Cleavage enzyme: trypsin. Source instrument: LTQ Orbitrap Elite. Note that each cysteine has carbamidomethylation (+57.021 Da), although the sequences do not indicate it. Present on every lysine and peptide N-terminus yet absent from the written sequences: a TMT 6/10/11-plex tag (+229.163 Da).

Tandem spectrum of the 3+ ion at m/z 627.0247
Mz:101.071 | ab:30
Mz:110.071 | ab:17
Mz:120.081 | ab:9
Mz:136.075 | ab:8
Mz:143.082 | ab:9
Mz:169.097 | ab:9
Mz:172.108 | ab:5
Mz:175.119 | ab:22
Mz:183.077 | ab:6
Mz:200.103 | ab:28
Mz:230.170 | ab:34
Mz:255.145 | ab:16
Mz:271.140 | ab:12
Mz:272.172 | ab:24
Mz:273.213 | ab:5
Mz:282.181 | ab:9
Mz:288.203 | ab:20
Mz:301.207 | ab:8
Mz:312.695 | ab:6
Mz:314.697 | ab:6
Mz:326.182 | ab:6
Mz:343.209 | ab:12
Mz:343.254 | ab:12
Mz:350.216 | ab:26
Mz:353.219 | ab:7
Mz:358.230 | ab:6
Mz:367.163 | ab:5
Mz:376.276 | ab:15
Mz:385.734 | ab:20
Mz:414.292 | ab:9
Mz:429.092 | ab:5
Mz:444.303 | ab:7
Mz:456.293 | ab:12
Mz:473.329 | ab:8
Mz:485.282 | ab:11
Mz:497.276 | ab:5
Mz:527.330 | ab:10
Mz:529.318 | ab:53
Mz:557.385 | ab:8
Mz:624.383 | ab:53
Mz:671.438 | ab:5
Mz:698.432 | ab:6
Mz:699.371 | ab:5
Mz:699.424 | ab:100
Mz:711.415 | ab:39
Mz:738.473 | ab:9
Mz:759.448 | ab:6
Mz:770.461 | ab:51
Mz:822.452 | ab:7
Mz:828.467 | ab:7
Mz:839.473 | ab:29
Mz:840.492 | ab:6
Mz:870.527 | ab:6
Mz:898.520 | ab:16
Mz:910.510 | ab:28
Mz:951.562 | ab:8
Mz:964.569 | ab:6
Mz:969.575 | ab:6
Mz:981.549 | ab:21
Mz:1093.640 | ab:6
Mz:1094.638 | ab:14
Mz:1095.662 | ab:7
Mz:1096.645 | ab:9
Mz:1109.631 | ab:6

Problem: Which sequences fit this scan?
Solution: LADVAAQAAQSPALAPR
Confidence: almost certain, 99%

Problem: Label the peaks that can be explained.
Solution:
m/z 101.07: immonium Q
m/z 143.08: internal-AA
m/z 169.10: internal-PA
m/z 172.11: y3 2+
m/z 175.12: y1
m/z 200.10: internal-AQ
m/z 230.17: cleaved tag
m/z 255.15: y2-NH3
m/z 271.14: internal-AAQ
m/z 272.17: y2
m/z 282.18: internal-PAL
m/z 312.70: y6 2+
m/z 326.18: y3-NH3
m/z 343.21: y3
m/z 343.25: b1
m/z 353.22: internal-PALA
m/z 414.29: b2
m/z 456.29: y4
m/z 527.33: y5
m/z 529.32: b3
m/z 624.38: y6
m/z 699.42: b5
m/z 711.42: y7
m/z 770.46: b6
m/z 822.45: y8-NH3
m/z 839.47: y8
m/z 870.53: a7
m/z 898.52: b7
m/z 910.51: y9
m/z 981.55: y10